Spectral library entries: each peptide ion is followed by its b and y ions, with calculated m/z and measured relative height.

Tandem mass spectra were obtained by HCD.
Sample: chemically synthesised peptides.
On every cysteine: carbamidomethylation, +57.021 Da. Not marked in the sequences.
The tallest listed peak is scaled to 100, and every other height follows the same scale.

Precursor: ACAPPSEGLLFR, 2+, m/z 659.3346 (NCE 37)
1086.594|39 "y10"
1015.557|94 "y9"
918.504|100 "y8"
821.452|33 "y7"
734.420|10 "y6"
605.377|28 "y5"
548.355|2 "y4"
508.282|90 "y9++"
459.756|35 "y8++"
435.271|5 "y3"
322.187|3 "y2"
303.112|9 "b3"
232.075|33 "b2"
175.119|10 "y1"

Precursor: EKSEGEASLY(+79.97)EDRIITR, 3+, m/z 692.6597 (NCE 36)
1345.651|2 "y10"
1145.535|7 "y8"
909.917|100 "y15++"
900.906|20 "b15++"
866.401|22 "y14++"
801.880|98 "y13++"
773.369|10 "y12++"
708.848|69 "y11++"
673.329|41 "y10++"
658.436|17 "y5"
629.813|11 "y9++"
573.271|9 "y8++"
502.335|14 "y4"
474.219|2 "b4"
451.756|6 "y7++"
389.251|15 "y3"
387.235|11 "y6++"
345.177|10 "b3"
329.722|20 "y5++"
276.167|15 "y2"
258.145|13 "b2"
175.119|34 "y1"
173.092|2 "b3++"

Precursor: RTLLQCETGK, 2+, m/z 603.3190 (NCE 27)
1059.525|51 "b9"
1049.530|13 "y9"
1002.504|64 "b8"
901.456|100 "b7"
835.398|4 "y7"
772.413|23 "b6"
722.314|11 "y6"
612.383|57 "b5"
501.755|12 "b8++"
484.324|42 "b4"
451.232|4 "b7++"
434.225|11 "y4"
371.240|14 "b3"
305.182|77 "y3"
204.134|72 "y2"
147.113|29 "y1"

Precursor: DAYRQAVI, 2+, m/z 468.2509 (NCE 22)
804.400|100 "b7"
749.430|14 "y6"
705.331|88 "b6"
634.294|6 "b5"
586.367|5 "y5"
506.236|3 "b4"
402.704|17 "b7++"
375.219|1 "y6++"
353.169|50 "b6++"
350.135|1 "b3"
317.651|4 "b5++"
231.170|14 "y2"
187.071|8 "b2"
132.102|51 "y1"

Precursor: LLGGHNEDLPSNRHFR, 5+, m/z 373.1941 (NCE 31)
836.390|4 "b8"
692.839|19 "y11++"
635.818|8 "y10++"
571.297|5 "y9++"
545.929|6 "y14+++"
513.783|29 "y8++"
507.915|11 "y12+++"
459.246|9 "y3"
457.241|100 "y7++"
408.715|30 "y6++"
365.199|6 "y5++"
322.187|6 "y2"
305.163|9 "y7+++"
227.175|4 "b2"
175.119|18 "y1"

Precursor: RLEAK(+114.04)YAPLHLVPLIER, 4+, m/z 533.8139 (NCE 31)
1089.678|1 "y9"
976.594|5 "y8"
946.510|2 "b7"
875.473|1 "b6"
839.535|14 "y7"
753.433|8 "b12++"
726.451|19 "y6"
712.410|11 "b5"
710.919|29 "y12++"
703.899|19 "b11++"
647.357|28 "b10++"
629.388|36 "y11++"
627.382|100 "y5"
610.365|2 "b15+++"
593.869|41 "y10++"
578.827|6 "b9++"
578.674|1 "y14+++"
554.995|1 "y13+++"
545.343|3 "y9++"
530.330|9 "y4"
502.624|1 "b12+++"
488.801|21 "y8++"
473.759|6 "b7++"
470.272|15 "b4"
469.602|4 "b11+++"
438.240|5 "b6++"
431.907|10 "b10+++"
417.246|16 "y3"
399.235|12 "b3"
363.729|1 "y6++"
356.709|11 "b5++"
314.195|34 "y5++"
304.162|3 "y2"
270.192|3 "b2"
175.119|7 "y1"

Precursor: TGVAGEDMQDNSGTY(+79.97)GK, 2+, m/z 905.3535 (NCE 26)
1552.562|44 "y14"
1481.525|88 "y13"
1424.504|16 "y12"
1295.461|81 "y11"
1180.434|47 "y10"
1049.394|12 "y9"
921.335|79 "y8"
889.372|15 "b9"
826.319|41 "y15++"
806.308|44 "y7"
776.785|100 "y14++"
692.265|39 "y6"
630.273|31 "b7"
605.233|41 "y5"
515.246|42 "b6"
447.164|38 "y3"
386.203|13 "b5"
329.182|41 "b4"
258.145|89 "b3"
204.134|34 "y2"
159.076|15 "b2"

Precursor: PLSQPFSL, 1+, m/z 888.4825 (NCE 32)
757.388|9 "b7"
670.356|9 "b6"
523.287|13 "b5"
463.255|100 "y4"
426.235|99 "b4"
366.202|15 "y3"
298.176|41 "b3"
219.134|15 "y2"
211.144|68 "b2"

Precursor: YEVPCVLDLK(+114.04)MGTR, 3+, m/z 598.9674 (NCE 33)
1403.713|3 "y11"
1306.661|11 "y10"
1146.630|25 "y9"
1047.562|35 "y8"
934.477|37 "y7"
819.451|23 "y6"
751.895|10 "y12++"
748.333|5 "b6"
706.366|23 "y5"
702.360|64 "y11++"
653.834|6 "y10++"
649.265|4 "b5"
524.284|3 "y8++"
464.229|34 "y4"
410.229|4 "y6++"
392.182|7 "b3"
353.687|2 "y5++"
333.188|17 "y3"
293.113|100 "b2"
276.167|2 "y2"
175.119|6 "y1"

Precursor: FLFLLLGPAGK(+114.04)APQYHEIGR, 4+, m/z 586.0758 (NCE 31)
1070.538|12 "y9"
999.501|25 "y8"
910.992|17 "y16++"
854.450|43 "y15++"
797.908|100 "y14++"
774.389|7 "y6"
769.397|54 "y13++"
720.871|13 "y12++"
694.381|4 "y18+++"
685.352|29 "y11++"
656.841|6 "y10++"
645.358|4 "y17+++"
634.396|6 "b5"
611.326|7 "y5"
607.664|12 "y16+++"
569.969|19 "y15+++"
535.773|8 "y9++"
532.274|32 "y14+++"
521.312|4 "b4"
513.267|32 "y13+++"
500.254|12 "y8++"
474.267|5 "y4"
457.237|3 "y11+++"
408.228|9 "b3"
345.224|3 "y3"
306.167|1 "y5++"
261.160|73 "b2"
232.140|4 "y2"
175.119|2 "y1"

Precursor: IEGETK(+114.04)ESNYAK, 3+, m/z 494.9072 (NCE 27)
1054.516|13 "y8"
953.469|15 "y7"
711.331|77 "y6"
685.315|68 "y11++"
633.286|3 "b10++"
620.794|100 "y10++"
592.283|32 "y9++"
582.288|57 "y5"
530.246|6 "b5"
527.762|51 "y8++"
495.256|28 "y4"
477.238|15 "y7++"
451.217|4 "b7++"
429.198|5 "b4"
381.213|13 "y3"
300.155|4 "b3"
243.134|59 "b2"
218.150|21 "y2"
147.113|18 "y1"

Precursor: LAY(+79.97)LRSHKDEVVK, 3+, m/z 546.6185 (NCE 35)
921.434|8 "b7"
762.882|100 "y12++"
746.371|8 "b12++"
727.364|48 "y11++"
717.414|3 "y6"
697.343|17 "b5"
696.837|22 "b11++"
647.303|20 "b10++"
605.849|12 "y10++"
589.319|8 "y5"
582.782|11 "b9++"
549.307|3 "y9++"
525.268|5 "b8++"
474.292|12 "y4"
428.158|10 "b3"
345.250|4 "y3"
246.181|27 "y2"
185.128|14 "b2"
173.128|4 "y3++"
147.113|44 "y1"

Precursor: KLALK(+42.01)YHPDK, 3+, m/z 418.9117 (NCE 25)
1013.541|6 "y8"
942.504|18 "y7"
896.535|3 "b7"
829.420|30 "y6"
759.476|5 "b6"
659.315|30 "y5"
596.413|5 "b5"
563.816|95 "y9++"
554.811|24 "b9++"
507.274|100 "y8++"
496.251|13 "y4"
471.756|36 "y7++"
448.771|8 "b7++"
426.307|4 "b4"
415.214|17 "y6++"
359.193|57 "y3"
330.161|3 "y5++"
313.223|2 "b3"
262.140|6 "y2"
248.629|5 "y4++"
242.186|5 "b2"
147.113|13 "y1"